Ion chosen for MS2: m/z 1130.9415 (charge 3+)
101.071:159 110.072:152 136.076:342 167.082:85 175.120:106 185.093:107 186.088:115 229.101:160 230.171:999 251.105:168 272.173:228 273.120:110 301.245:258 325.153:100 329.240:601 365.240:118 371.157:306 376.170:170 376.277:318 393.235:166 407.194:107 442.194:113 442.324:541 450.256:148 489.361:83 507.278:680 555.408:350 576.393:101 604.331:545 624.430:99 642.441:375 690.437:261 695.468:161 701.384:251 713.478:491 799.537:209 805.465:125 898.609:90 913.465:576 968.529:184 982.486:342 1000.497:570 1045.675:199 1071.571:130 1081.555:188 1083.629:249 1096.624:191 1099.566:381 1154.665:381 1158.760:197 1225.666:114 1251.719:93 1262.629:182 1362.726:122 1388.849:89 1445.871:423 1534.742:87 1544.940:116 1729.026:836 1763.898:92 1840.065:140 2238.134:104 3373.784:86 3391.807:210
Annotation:
y1	175.120
y2	272.173
y5	799.537
y6	898.609
y7	1045.675
y8	1158.760
y10	1388.849
y11	1445.871
y12	1544.940
y14	1729.026
b1	393.235
b2	450.256
b3	507.278
b4	604.331
b5	701.384
b7	913.465
b8	1000.497
b9	1099.566
b10	1262.629
b13	1534.742
y15-NH3	1840.065
b8-H2O	982.486
b9-H2O	1081.555
a1	365.240
a9	1071.571
int PS-H2O	167.082
int PS	185.093
int GQ	186.088
int YS	251.105
int SGQ	273.120
int PPPD	407.194
imm(Q)	101.071
imm(Y)	136.076
cleaved tag	230.171
Sequence: (tmt)-YGGPPPDSVYSGQQPSVGTEIFVGK(tmt)IPR
Confidence: firm
Chemical formula: C149[13C]8H242N36[15N]2O45; Calculated monoisotopic mass: 3389.8025 Da; Precursor mass error: +0.0 ppm; Explained intensity: 58%; Neutral mass: 3389.803 Da; Order not fixed by the main ion series: P6-D7, S11-Q13, P15-S16, T19-E20, G24-I26

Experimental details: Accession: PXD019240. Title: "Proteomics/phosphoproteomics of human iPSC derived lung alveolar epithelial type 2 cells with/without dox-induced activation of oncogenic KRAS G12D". The sample originates from Homo sapiens. Sample conditions: strain: iPSC line with NKX2-1 GFP and SFTPC tdTomato reporters; material: iPSC-derived alveolar epithelial type 2 cells; genotype: doxycycline-inducible KRAS G12D in AAVS1; extract: whole proteome; tmt mix: doxycycline vs vehicle. Digested with trypsin. MS used: Q Exactive HF-X. Charge deconvolution was applied to those fragments whose charge was readable.